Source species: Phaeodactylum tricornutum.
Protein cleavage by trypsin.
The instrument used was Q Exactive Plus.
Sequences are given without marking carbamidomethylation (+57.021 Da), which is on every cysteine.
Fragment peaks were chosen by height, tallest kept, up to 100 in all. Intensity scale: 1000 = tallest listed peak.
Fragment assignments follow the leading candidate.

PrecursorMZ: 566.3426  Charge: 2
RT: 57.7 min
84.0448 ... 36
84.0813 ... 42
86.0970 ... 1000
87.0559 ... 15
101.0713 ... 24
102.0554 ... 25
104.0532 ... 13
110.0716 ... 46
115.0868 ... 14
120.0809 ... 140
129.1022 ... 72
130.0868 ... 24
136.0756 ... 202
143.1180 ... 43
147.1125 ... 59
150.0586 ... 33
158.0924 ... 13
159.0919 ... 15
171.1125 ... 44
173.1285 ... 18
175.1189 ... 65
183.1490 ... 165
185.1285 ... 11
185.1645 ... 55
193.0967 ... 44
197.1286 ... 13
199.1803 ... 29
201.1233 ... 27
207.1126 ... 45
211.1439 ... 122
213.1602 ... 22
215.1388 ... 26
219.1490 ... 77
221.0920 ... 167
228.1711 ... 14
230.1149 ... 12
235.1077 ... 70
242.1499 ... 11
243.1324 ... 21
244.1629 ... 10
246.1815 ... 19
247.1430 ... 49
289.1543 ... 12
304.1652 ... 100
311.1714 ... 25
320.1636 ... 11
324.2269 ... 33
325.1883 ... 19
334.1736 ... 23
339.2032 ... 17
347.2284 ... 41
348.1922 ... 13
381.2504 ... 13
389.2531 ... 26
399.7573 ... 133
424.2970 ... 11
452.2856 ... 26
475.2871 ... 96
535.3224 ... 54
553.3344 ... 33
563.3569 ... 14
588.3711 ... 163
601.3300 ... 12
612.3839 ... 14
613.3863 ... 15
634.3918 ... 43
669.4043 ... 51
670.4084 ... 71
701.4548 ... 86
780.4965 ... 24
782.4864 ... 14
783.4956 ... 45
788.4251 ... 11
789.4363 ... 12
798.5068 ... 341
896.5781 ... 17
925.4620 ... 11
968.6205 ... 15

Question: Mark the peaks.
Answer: 86.10 is imm L/I | 798.51 is y8+ | 136.08 is imm Y | 221.09 is b2+ | 183.15 is internal IP-CO | 588.37 is y6+ | 399.76 is y8++ | 211.14 is internal IP | 475.29 is y5+ | 701.45 is y7+ | 129.10 is y1-H2O+ | 147.11 is y1+ | 171.11 is internal GI | 193.10 is a2+ | 143.12 is internal GI-CO | 84.08 is imm K-NH3 | 347.23 is y3+ | 553.33 is internal PLLGAT | 324.23 is internal IPL | 201.12 is internal TV | 452.29 is internal PLLGA | 780.50 is y8-H2O+ | 130.09 is y1-NH3+ | 334.17 is b3+ | 246.18 is y2+ | 173.13 is internal TV-CO | 968.62 is y10+ | 228.17 is y2-H2O+ | 381.25 is internal GIPL | 230.11 is internal GAT | 242.15 is internal LGA

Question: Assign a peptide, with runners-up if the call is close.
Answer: YGIPLLGATVK - near certain

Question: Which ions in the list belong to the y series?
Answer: y1, y2, y3, y5, y6, y7, y8 and y10.